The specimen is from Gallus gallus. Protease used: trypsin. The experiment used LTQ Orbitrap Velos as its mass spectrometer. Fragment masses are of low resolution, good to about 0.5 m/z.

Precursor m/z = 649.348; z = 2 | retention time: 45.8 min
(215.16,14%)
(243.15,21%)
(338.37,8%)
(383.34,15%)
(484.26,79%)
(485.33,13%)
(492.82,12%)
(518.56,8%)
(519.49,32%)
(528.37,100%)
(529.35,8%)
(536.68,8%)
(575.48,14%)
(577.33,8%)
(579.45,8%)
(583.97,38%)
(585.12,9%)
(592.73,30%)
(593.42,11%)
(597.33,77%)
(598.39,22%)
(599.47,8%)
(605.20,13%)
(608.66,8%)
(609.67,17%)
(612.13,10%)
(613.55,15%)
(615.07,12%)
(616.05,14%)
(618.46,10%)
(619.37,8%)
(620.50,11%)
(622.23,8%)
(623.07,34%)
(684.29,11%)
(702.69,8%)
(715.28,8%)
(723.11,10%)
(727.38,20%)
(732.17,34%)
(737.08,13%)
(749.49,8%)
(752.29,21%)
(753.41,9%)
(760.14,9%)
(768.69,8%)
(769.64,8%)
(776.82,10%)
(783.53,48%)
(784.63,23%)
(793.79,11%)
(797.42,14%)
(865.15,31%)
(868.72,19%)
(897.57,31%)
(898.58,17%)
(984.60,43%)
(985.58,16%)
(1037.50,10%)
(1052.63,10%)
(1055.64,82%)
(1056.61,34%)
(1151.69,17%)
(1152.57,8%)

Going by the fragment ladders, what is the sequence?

The precursor, m/z 649.348 with charge state 2+, has neutral mass 1296.681 Da.

y series | from C-terminus | start H2O + H+ (19.018):
y ion 383.34: +364.32 = an unread stretch
y ion 484.26: +100.92 = T
y ion 597.33: +113.07 = L/I
y ion 783.53: +186.20 = W
y ion 897.57: +114.04 = N
y ion 984.60: +87.03 = S
y ion 1055.64: +71.04 = A
Between the last y ion and the whole peptide (MH+): 242.05 = a gap that fits E + L/I, or K/Q + N (order open)

Series: b; read from: N-terminus; start: a proton (1.007):
b2 243.15: +242.14 = a gap that fits E + L/I, or K/Q + N (order open)
b ion 1052.63: +809.48 = an unread stretch
b ion 1151.69: +99.06 = V
Step from the final b ion to the whole peptide (MH+ - H2O): 127.99 = K/Q

b 1052.63 plus y 383.34 differs from the neutral mass plus two protons by 137.27 = H

From these steps alone: <gap 242.14>ASNWLTHV(K/Q). Leu and Ile weigh the same, so both are written L.

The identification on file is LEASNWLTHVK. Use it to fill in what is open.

242.14 = LE (calculated 242.127)
Its calculated mass is 1296.683 Da, and the precursor gives 1296.681.

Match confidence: near certain
Ions assigned: 215.16 a2, 243.15 b2, 383.34 y3, 484.26 y4, 485.33 y4 isotope, 492.82 y8 2+, 528.37 y9 2+, 579.45 y5-H2O, 592.73 y10 2+, 597.33 y5, 598.39 y5 isotope, 684.29 b6-NH3, 783.53 y6, 784.63 y6 isotope, 797.42 b7-NH3, 897.57 y7, 898.58 y7 isotope, 984.60 y8, 985.58 y8 isotope, 1052.63 b9, 1055.64 y9, 1056.61 y9 isotope, 1151.69 b10, 1152.57 b10 isotope